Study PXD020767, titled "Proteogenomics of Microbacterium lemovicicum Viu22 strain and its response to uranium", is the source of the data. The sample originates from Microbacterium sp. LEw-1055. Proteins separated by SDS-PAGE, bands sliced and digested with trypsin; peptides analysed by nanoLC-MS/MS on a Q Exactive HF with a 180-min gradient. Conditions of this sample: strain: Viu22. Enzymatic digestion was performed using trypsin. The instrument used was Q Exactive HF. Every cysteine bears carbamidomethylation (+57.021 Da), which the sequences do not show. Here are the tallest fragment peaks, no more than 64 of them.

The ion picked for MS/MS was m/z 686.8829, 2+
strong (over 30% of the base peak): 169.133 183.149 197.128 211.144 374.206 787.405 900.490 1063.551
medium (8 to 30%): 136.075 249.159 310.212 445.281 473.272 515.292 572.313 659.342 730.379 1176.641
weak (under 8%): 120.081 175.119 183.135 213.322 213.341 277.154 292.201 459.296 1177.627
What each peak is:
175.119 y1 +R
515.292 y5
572.313 y6 +G
659.342 y7 +S
730.379 y8 +A
787.405 y9 +G
900.490 y10 +I
1063.551 y11 +Y
1176.641 y12 +I
197.128 b2 +VP
310.212 b3 +I
473.272 b4 +Y
292.201 b3-H2O
169.133 a2
445.281 a4
183.149 int(PI-CO)
211.144 int(PI)
249.159 int(IY-CO)
277.154 int(IY)
374.206 int(PIY)
136.075 imm(Y)
Sequence: VPIYIGASGPAATR, probability 99%
Modified residues: none
Formula: C62H101N17O18
Monoisotopic mass: 1371.7510 Da
Precursor mass error: +0.1 ppm
Share of listed intensity explained: 96%
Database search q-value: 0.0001
Precursor neutral mass: 1371.751 Da
Stretches of unproven order: V1-P2, P10-T13